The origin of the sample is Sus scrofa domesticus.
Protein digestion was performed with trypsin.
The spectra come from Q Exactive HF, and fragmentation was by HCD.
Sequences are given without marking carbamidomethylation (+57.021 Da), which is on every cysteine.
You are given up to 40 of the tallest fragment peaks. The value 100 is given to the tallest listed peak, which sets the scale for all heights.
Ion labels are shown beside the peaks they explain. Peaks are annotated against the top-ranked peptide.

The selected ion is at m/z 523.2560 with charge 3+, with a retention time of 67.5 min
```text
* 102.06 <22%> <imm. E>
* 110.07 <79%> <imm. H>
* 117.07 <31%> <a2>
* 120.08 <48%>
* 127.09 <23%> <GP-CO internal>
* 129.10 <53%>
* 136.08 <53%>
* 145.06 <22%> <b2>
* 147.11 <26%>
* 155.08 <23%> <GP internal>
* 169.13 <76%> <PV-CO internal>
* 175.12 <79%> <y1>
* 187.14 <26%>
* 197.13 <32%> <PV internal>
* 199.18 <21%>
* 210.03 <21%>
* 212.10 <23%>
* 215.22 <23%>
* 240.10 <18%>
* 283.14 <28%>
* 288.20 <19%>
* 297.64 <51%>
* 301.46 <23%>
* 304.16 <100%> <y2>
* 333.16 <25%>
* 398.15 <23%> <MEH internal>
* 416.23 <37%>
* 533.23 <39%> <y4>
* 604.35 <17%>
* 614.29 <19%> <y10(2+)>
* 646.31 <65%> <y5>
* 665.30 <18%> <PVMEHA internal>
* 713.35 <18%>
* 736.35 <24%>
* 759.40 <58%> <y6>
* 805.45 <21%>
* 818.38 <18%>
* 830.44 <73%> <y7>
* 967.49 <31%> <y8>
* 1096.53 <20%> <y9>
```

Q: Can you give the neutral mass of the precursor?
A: 1566.746 Da, i.e. (m/z − 1.00728) × 3.

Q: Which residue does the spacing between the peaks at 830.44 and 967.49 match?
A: gap=137.05; residue=histidine (H); residue mass=137.06

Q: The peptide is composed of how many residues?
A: 14 amino acid residues.

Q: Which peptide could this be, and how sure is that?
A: SGPVMEHALLNDER, probability 99%

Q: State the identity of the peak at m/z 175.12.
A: Peak m/z 175.12 -> y1: the last residue (R), charge 1+.

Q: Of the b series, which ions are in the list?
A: b2.

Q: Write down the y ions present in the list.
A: y1, y2, y4, y5, y6, y7, y8, y9 and y10.

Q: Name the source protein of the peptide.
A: LLGL scribble cell polarity complex component 2 (A0A8D1IVQ8), residues 1151 to 1164 (other genes whose proteins hold it: 20).